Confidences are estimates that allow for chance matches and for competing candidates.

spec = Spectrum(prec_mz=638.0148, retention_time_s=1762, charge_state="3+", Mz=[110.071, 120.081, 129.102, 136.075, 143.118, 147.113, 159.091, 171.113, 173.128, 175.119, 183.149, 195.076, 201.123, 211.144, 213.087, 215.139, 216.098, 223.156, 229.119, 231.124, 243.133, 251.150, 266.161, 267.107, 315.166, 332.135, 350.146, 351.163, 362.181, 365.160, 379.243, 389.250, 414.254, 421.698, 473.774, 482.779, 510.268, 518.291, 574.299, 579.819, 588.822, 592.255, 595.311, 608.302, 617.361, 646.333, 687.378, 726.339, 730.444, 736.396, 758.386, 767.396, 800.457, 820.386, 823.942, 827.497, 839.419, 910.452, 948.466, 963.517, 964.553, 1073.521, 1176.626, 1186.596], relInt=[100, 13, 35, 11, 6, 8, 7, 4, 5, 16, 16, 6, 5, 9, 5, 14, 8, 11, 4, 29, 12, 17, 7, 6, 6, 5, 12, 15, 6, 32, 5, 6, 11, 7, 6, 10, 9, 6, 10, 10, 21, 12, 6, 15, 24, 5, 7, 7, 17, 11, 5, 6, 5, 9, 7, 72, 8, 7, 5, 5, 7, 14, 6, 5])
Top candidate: KHLEIN[+0.9840]PDHPIVETLR (confident)
Modifications: deamidation on N6
Calculated monoisotopic mass: 1911.0214 Da
Mass error: +0.6 ppm
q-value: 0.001
Source protein: Heat shock protein HSP 90-beta (HSP90AB1, P08238)
Measured neutral mass: 1911.023 Da
Marked peaks: y1 at 175.119, y3 at 389.250, y4 at 518.291, y5 at 617.361, y6 at 730.444, y7 at 827.497, y7^2 at 414.254, y8 at 964.553, y8^2 at 482.779, y10 at 1176.626, y10^2 at 588.822, y11^2 at 646.333, y13^2 at 767.396, y14^2 at 823.942, y15^3 at 595.311, b2 at 266.161, b3 at 379.243, b6 at 736.396, b8 at 948.466, y8-H2O^2 at 473.774, y10-H2O^2 at 579.819, y13-H2O^2 at 758.386, int PI-CO at 183.149, int IN[+0.9840]-CO at 201.123, int PI at 211.144, int N[+0.9840]P at 213.087, int TL at 215.139, int HL-CO at 223.156, int IN[+0.9840] at 229.119, int LE at 243.133, int HL at 251.150, int PDH at 350.146, immonium H at 110.071

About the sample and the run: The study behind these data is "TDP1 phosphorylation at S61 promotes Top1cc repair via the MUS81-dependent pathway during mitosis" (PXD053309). The material is from Homo sapiens. The sample was digested using trypsin. These are HCD spectra acquired on Q Exactive.